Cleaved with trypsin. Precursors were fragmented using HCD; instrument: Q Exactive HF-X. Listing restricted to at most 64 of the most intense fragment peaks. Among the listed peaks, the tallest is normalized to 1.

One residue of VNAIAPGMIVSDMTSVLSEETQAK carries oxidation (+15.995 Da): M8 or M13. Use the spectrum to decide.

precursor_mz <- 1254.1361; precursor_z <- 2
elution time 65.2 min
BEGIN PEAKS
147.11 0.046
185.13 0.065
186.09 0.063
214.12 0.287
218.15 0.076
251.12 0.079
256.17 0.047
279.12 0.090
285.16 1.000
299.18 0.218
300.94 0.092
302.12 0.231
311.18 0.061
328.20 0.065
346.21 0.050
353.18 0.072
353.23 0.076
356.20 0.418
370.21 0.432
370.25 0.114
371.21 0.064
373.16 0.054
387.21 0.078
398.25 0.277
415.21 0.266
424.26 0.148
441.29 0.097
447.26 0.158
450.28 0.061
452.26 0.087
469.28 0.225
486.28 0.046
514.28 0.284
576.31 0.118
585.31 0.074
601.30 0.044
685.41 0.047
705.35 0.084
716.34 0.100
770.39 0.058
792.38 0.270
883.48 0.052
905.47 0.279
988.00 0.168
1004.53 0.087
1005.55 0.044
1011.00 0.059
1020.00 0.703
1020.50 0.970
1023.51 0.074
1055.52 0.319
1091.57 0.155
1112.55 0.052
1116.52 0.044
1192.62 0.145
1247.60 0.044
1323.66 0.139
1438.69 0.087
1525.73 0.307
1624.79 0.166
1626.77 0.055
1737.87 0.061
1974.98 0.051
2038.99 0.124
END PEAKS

Agreement with y12 at 1323.66, y14 at 1525.73 and y15 at 1624.79 is found for M8 but not for M13. Assigned site M8: VNAIAPGM[Oxidation]IVSDMTSVLSEETQAK.

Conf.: confident, 99%
Explained peaks: 147.11 y1 | 218.15 y2 | 346.21 y3 | 447.26 y4 | 576.31 y5 | 705.35 y6 | 792.38 y7 | 905.47 y8 | 1004.53 y9 | 1091.57 y10 | 1192.62 y11 | 1323.66 y12 | 1438.69 y13 | 1525.73 y14 | 1624.79 y15 | 1737.87 y16 | 2038.99 y19 | 1020.00 y19^2 | 1055.52 y20^2 | 214.12 b2 | 285.16 b3 | 398.25 b4 | 469.28 b5 | 770.39 b8 | 883.48 b9 | 328.20 y3-H2O | 1974.98 y19-CH4SO | 988.00 y19-CH4SO^2 | 1011.00 y19-H2O^2 | 1023.51 y20-CH4SO^2 | 452.26 b5-NH3 | 370.25 a4 | 441.29 a5 | 185.13 internal-AI | 186.09 internal-NA | 256.17 internal-AIA | 299.18 internal-NAI | 302.12 internal-PGM[Oxidation] | 370.21 internal-NAIA | 373.16 internal-APGM[Oxidation] | 415.21 internal-PGM[Oxidation]I | 514.28 internal-PGM[Oxidation]IV | 601.30 internal-PGM[Oxidation]IVS | 1020.50 y19^2+i